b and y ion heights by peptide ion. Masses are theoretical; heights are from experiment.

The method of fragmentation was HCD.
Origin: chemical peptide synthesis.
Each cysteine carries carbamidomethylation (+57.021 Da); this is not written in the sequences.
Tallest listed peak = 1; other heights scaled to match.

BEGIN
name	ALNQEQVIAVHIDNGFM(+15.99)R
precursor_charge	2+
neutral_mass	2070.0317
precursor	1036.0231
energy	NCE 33
#Product m/z, relative abundance, label
175.119, 0.44, y1
185.128, 0.32, b2
299.171, 0.23, b3
427.230, 0.28, b4
526.244, 1.00, y4
556.273, 0.43, b5
684.331, 0.23, b6
783.400, 0.37, b7
896.484, 0.08, b8
967.521, 0.17, b9
1203.648, 0.12, b11
END

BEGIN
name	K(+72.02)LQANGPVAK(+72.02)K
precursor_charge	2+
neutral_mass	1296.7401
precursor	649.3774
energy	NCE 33
#Product m/z, relative abundance, label
147.113, 1.00, y1
314.207, 0.41, b2
347.229, 0.46, y2
418.266, 0.35, y3
442.266, 0.28, b3
513.303, 0.05, b4
614.387, 0.14, y5
671.409, 0.20, y6
785.452, 0.17, y7
856.489, 0.26, y8
951.526, 0.06, b9
984.547, 0.20, y9
END

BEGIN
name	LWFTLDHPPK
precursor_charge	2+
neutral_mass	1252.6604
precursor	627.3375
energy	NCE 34
#Product m/z, relative abundance, label
147.113, 1.00, y1
244.166, 0.21, y2
300.171, 0.49, b2
341.218, 0.81, y3
478.277, 0.24, y4
706.388, 0.15, y6
807.436, 0.20, y7
954.504, 0.78, y8
END

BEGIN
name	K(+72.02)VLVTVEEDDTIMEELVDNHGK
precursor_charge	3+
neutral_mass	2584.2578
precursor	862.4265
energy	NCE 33
#Product m/z, relative abundance, label
147.113, 0.07, y1
204.134, 0.11, y2
300.192, 1.00, b2
335.169, 0.03, y6++
341.193, 0.20, y3
413.276, 0.74, b3
455.236, 0.22, y4
512.344, 0.15, b4
570.263, 0.47, y5
586.274, 0.08, y10++
613.392, 0.09, b5
642.816, 0.04, y11++
651.327, 0.05, b11++
669.331, 0.31, y6
693.340, 0.05, y12++
712.460, 0.05, b6
782.416, 0.29, y7
841.503, 0.06, b7
911.458, 0.30, y8
937.410, 0.09, y16++
970.546, 0.04, b8
986.944, 0.05, y17++
1037.468, 0.15, y18++
1040.501, 0.50, y9
1066.022, 0.08, b18++
1087.002, 0.06, y19++
1143.544, 0.06, y20++
1171.541, 0.87, y10
1200.599, 0.07, b10
1284.625, 0.28, y11
1301.647, 0.05, b11
1385.673, 0.15, y12
1500.700, 0.08, y13
1615.727, 0.14, y14
1744.769, 0.09, y15
1873.812, 0.06, y16
END

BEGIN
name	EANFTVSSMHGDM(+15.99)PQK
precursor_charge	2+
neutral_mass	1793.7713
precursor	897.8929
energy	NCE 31
#Product m/z, relative abundance, label
147.113, 0.16, y1
201.087, 0.27, b2
275.171, 0.09, y2
315.130, 1.00, b3
372.224, 0.55, y3
462.198, 0.26, b4
480.207, 0.02, y8++
519.260, 0.33, y4
563.246, 0.20, b5
567.239, 0.13, y10++
616.774, 0.08, y11++
634.286, 0.03, y5
662.314, 0.07, b6
667.297, 0.15, y12++
691.308, 0.41, y6
740.832, 0.05, y13++
749.346, 0.04, b7
797.853, 0.14, y14++
828.367, 0.36, y7
833.372, 0.07, y15++
836.378, 0.04, b8
959.407, 0.10, y8
967.419, 0.01, b9
1046.439, 0.31, y9
1104.478, 0.11, b10
1133.471, 0.66, y10
1232.540, 0.33, y11
1276.526, 0.05, b12
1333.588, 0.34, y12
1423.562, 0.08, b13
1480.656, 0.08, y13
1648.673, 0.02, b15
END

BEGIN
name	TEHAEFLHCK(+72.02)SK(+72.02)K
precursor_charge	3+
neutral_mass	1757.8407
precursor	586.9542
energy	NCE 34
#Product m/z, relative abundance, label
147.113, 1.00, y1
231.098, 0.21, b2
347.229, 0.20, y2
368.156, 0.44, b3
434.261, 0.32, y3
568.236, 0.15, b5
634.377, 0.31, y4
715.305, 0.29, b6
828.389, 0.16, b7
END

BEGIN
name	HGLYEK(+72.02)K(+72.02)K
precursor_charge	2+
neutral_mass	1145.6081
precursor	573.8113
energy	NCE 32
#Product m/z, relative abundance, label
147.113, 0.34, y1
195.088, 1.00, b2
308.172, 0.33, b3
347.229, 0.53, y2
400.701, 0.01, b6++
420.229, 0.01, y5++
471.235, 0.10, b4
500.759, 0.01, b7++
505.282, 0.01, y7++
547.345, 0.26, y3
600.278, 0.16, b5
676.388, 0.18, y4
800.394, 0.28, b6
839.451, 0.34, y5
952.535, 0.43, y6
1000.510, 0.19, b7
1009.556, 0.97, y7
END

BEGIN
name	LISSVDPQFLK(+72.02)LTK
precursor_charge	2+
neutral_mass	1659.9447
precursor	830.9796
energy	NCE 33
#Product m/z, relative abundance, label
147.113, 0.08, y1
227.175, 0.41, b2
248.160, 0.10, y2
314.207, 0.13, b3
361.245, 0.07, y3
401.239, 0.02, b4
475.289, 0.01, y7++
523.816, 0.16, y8++
561.361, 0.20, y4
581.329, 0.01, y9++
615.335, 0.03, b6
674.445, 0.12, y5
821.513, 0.15, y6
949.572, 0.05, y7
987.515, 0.03, b9
1046.625, 1.00, y8
1161.651, 0.39, y9
1260.720, 0.10, y10
1347.752, 0.11, y11
1434.784, 0.34, y12
END

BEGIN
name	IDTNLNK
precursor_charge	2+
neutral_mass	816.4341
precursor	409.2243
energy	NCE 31
#Product m/z, relative abundance, label
147.113, 0.15, y1
229.118, 0.31, b2
261.156, 0.30, y2
330.166, 0.03, b3
374.240, 0.11, y3
444.209, 0.11, b4
488.283, 0.09, y4
589.330, 0.61, y5
671.336, 0.01, b6
704.357, 1.00, y6
END

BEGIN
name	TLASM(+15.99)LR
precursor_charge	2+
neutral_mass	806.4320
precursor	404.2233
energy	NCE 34
#Product m/z, relative abundance, label
175.119, 1.00, y1
215.139, 0.13, b2
288.203, 0.04, y2
297.157, 0.02, y5++
373.208, 0.04, b4
522.270, 0.03, y4
593.308, 0.10, y5
END

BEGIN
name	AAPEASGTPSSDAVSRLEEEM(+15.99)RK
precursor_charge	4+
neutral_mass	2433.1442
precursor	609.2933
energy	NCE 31
#Product m/z, relative abundance, label
143.081, 0.40, b2
147.113, 0.09, y1
240.134, 0.04, b3
354.671, 0.06, y5++
369.177, 0.08, b4
440.214, 0.08, b5
450.249, 0.09, y3
455.238, 0.24, y11+++
493.580, 0.03, y12+++
522.591, 0.09, y13+++
527.246, 0.04, b6
583.953, 1.00, y15+++
597.301, 0.14, y9++
617.635, 0.11, y16+++
636.642, 0.04, y17+++
646.835, 0.55, y10++
682.354, 0.67, y11++
685.315, 0.06, b8
689.332, 0.06, y19+++
708.334, 0.05, y5
732.346, 0.05, y20+++
739.867, 0.63, y12++
763.354, 0.19, b22+++
764.697, 0.34, y21+++
782.368, 0.03, b9
783.383, 0.78, y13++
826.899, 0.74, y14++
837.377, 0.01, y6
875.425, 0.86, y15++
925.949, 0.03, y16++
928.437, 0.03, b19++
954.460, 0.03, y17++
997.976, 0.08, y18++
1033.495, 0.23, y19++
1098.016, 0.09, y20++
END